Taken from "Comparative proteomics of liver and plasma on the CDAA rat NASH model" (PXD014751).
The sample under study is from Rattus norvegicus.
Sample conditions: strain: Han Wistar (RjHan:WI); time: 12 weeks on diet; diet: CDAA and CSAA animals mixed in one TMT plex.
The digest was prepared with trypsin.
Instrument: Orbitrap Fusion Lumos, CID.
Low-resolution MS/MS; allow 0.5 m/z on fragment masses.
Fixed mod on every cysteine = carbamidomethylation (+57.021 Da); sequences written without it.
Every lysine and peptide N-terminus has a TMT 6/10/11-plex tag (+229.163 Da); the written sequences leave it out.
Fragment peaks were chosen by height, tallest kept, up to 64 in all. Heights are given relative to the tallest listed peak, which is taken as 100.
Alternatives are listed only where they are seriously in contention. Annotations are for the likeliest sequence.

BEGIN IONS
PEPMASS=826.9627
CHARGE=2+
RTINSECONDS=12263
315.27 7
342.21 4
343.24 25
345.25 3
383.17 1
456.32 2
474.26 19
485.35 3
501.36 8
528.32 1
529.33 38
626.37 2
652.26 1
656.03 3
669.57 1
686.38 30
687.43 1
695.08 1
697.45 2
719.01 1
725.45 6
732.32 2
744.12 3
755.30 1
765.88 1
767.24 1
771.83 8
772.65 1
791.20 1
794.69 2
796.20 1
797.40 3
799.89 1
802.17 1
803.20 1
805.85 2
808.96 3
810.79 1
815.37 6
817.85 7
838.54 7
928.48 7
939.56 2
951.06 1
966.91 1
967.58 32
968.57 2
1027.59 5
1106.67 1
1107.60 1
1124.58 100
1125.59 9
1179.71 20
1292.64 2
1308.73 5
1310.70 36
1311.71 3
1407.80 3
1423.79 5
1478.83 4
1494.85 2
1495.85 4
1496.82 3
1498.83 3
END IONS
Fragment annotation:
315.27,a1
343.24,b1
345.25,y3
474.26,y4
501.36,a2
529.33,b2
626.37,b3
656.03,y11++
686.38,y6
687.43,y6 13C
725.45,b4
797.40,y7-H2O
815.37,y7
838.54,b5
928.48,y8
939.56,a6
967.58,b6
968.57,b6 13C
1027.59,y9
1124.58,y10
1125.59,y10 13C
1179.71,b8
1308.73,b9
1310.70,y11
1311.71,y11 13C
1407.80,b10
1478.83,b11
Top candidate: LWPVLEPDEVAR, probability 0.99
Theoretical neutral mass: 1651.9136 Da
Mass error: -1.7 ppm
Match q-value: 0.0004
Protein match: 17-beta-hydroxysteroid dehydrogenase 13 (Hsd17b13, Q5M875)
Residues: 233-244
Precursor neutral mass: 1651.911 Da
Residues whose order the peaks leave open: P7-D8